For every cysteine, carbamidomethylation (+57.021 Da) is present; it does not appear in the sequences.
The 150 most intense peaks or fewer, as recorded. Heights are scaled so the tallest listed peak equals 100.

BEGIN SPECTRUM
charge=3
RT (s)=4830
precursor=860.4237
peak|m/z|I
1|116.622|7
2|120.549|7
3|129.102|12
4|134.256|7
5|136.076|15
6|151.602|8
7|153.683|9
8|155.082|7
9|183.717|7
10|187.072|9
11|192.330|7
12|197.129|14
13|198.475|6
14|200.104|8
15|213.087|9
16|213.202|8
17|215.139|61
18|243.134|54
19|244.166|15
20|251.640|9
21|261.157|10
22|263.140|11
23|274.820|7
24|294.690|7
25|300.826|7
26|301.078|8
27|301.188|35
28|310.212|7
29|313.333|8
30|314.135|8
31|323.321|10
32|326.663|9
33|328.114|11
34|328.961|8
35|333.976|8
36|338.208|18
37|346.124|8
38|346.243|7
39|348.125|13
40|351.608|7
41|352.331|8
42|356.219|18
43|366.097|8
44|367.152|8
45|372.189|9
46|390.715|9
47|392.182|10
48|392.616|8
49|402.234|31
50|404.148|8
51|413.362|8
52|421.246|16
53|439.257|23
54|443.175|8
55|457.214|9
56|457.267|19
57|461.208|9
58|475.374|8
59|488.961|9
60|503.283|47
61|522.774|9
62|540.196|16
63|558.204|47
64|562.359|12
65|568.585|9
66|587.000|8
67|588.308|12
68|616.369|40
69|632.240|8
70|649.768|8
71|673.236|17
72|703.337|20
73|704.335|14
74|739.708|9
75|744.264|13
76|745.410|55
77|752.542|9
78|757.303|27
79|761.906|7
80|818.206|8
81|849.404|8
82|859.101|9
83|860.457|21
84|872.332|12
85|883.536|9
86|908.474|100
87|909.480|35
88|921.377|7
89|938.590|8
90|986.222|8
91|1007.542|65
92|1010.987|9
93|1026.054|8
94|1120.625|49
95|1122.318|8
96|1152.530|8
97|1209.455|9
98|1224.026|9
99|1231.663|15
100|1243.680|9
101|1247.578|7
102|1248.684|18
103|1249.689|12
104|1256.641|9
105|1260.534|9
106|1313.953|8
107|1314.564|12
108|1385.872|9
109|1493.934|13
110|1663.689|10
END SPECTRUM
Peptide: ELLTMDPDTEDAQLVYEITTGPK
Est. probability: 99%
Lower-ranked matches: none found
Modified residues: none
Error: +5.1 ppm
Backbone bonds with an ion: 16 of 22
From protein: Extracellular matrix organizing protein FRAS1 (FRAS1, Q86XX4)
Protein positions: 2466-2488
Observed mass: 2578.249 Da
Stretches of unproven order: E1-L2, P7-D11, P22-K23
Marked peaks:
- 244.166: y2
- 301.188: y3
- 402.234: y4
- 503.283: y5
- 616.369: y6
- 745.410: y7
- 908.474: y8
- 1007.542: y9
- 1120.625: y10
- 1248.684: y11
- 243.134: b2
- 356.219: b3
- 457.267: b4
- 588.308: b5
- 703.337: b6
- 1260.534: b11
- 129.102: y1-H2O
- 1231.663: y11-NH3
- 338.208: b3-H2O
- 439.257: b4-H2O
- 215.139: a2
- 155.082: internal GP
- 187.072: internal DA
- 200.104: internal AQ
- 213.087: internal DP
- 263.140: internal VY
- 314.135: internal PDT
- 328.114: internal DPD
- 346.124: internal DTE
- 348.125: internal TMD
- 392.182: internal VYE
- 443.175: internal PDTE
- 461.208: internal LTMD
- 558.204: internal PDTED
- 136.076: imm Y
- 704.335: b6 M+1
- 909.480: y8 M+1
- 1249.689: y11 M+1

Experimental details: Species: Homo sapiens. The sample: clinical group: histologically normal; time: adult; material: pancreas; extract: basic reversed-phase peptide fractionation; method: basic reversed-phase fractionation, LTQ Orbitrap Elite; fraction: 07. The proteins underwent trypsin digestion. Peptides were fragmented with HCD.